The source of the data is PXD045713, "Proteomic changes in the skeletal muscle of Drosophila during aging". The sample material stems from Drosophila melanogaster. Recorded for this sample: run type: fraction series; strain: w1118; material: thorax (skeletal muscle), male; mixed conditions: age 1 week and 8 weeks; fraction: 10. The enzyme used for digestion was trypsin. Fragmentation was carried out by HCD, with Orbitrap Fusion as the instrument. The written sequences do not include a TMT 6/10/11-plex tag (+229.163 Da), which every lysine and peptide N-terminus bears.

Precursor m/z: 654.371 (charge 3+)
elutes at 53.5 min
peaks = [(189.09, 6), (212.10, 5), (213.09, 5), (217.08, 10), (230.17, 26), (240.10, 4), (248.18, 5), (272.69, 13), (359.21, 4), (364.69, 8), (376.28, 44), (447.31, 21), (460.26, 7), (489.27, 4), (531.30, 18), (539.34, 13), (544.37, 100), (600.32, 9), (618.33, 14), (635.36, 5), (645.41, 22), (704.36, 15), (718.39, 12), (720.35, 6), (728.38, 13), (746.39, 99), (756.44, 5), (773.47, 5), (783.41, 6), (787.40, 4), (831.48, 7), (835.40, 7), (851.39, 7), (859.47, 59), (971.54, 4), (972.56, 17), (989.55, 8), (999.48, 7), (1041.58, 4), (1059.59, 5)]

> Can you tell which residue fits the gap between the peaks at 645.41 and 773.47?
The residue matching the gap of 128.06 is glutamine (Q), residue mass 128.06.

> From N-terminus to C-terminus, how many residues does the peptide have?
Number of residues: 14.

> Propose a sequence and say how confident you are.
1) ETASQIISEQTPAK | 99%

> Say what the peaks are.
544.37,y3
746.39,b5
859.47,b6
376.28,y1
230.17,cleaved tag
645.41,y4
447.31,y2
531.30,b3
972.56,b7
618.33,b4
728.38,b5-H2O
272.69,y3++
718.39,a5
217.08,internal SE
600.32,b4-H2O
989.55,y7
831.48,a6
460.26,b2
189.09,internal SE-CO
773.47,y5
1059.59,b8
756.44,y5-NH3
359.21,b1
1041.58,b8-H2O
971.54,y7-H2O

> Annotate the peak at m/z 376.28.
The ion observed at m/z 376.28 is y1. It represents the last residue (K), charge 1+.

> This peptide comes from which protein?
Replication factor C subunit 3 (RfC38, Q7KLW6), residues 296 to 309.

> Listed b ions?
b1, b2, b3, b4, b5, b6, b7 and b8.

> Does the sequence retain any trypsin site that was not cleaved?
No missed cleavages.